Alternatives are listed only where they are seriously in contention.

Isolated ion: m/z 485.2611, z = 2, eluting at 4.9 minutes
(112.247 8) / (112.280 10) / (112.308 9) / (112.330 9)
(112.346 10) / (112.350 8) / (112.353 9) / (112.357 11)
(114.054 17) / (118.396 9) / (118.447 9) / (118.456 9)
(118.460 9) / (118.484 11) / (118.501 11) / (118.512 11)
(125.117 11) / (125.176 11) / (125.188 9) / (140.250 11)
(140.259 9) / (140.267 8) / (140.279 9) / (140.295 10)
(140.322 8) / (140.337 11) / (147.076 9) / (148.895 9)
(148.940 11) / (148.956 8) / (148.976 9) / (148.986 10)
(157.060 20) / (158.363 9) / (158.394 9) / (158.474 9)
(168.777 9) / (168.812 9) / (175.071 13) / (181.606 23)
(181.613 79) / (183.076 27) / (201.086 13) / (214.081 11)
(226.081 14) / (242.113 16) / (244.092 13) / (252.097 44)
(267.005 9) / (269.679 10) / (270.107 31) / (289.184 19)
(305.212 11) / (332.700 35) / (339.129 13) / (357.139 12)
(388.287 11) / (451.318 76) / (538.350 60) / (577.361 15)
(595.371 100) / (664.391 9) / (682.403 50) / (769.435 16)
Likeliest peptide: [Acetyl]-ASSSGSK[TMTpro]
Match confidence: almost certain, 99%
Next best: none
Mods: acetylation on the N-terminus and a TMTpro tag on K7 | Theoretical neutral mass: 968.5099 Da | Precursor error: -2.4 ppm | Intensity explained: 46% | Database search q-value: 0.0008 | From protein: Casein kinase I isoform alpha (CSNK1A1, P48729) | Residues: 2-8 | Taxon: Homo sapiens | Measured neutral mass: 968.508 Da | Residues the ladder does not order: none
Peak annotations:
ion	m/z
b1	114.054
internal SS-CO	147.076
internal SS-H2O	157.060
internal SS	175.071
b2-H2O	183.076
b2	201.086
b3-H2O	270.107
tag ion	305.212
y4-H2O^2+	332.700
b4-H2O	357.139
y1	451.318
y2	538.350
y3-H2O	577.361
y3	595.371
y4-H2O	664.391
y4	682.403
y5	769.435

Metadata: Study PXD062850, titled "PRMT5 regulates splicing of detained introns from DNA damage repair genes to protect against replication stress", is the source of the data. Source organism: Homo sapiens. The enzyme used for digestion was trypsin. Spectra from Orbitrap Eclipse, fragmentation method HCD.